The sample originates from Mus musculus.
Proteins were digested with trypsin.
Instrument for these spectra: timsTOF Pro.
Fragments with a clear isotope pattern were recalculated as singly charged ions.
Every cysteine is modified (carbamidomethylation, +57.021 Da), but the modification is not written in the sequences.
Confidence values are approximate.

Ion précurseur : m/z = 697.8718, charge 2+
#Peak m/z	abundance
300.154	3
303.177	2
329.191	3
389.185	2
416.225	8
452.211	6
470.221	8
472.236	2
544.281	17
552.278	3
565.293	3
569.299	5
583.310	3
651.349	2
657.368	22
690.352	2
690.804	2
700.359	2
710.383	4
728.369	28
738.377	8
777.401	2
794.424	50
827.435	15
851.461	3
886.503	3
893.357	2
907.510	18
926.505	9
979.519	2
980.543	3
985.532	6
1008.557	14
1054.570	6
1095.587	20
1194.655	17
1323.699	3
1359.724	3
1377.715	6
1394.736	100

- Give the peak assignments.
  {"300.154": "b3", "329.191": "y3", "416.225": "y4", "470.221": "b5-H2O", "544.281": "y5", "583.310": "b6-H2O", "657.368": "y6", "710.383": "a7", "738.377": "b7", "777.401": "y7-NH3", "794.424": "y7", "851.461": "b8", "907.510": "y8", "979.519": "b9", "1008.557": "y9", "1095.587": "y10", "1194.655": "y11", "1323.699": "y12", "1394.736": "prec"}

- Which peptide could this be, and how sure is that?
  AEVSTIHLQSPGR
Estimated confidence: 99%

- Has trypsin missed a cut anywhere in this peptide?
  Count: 0.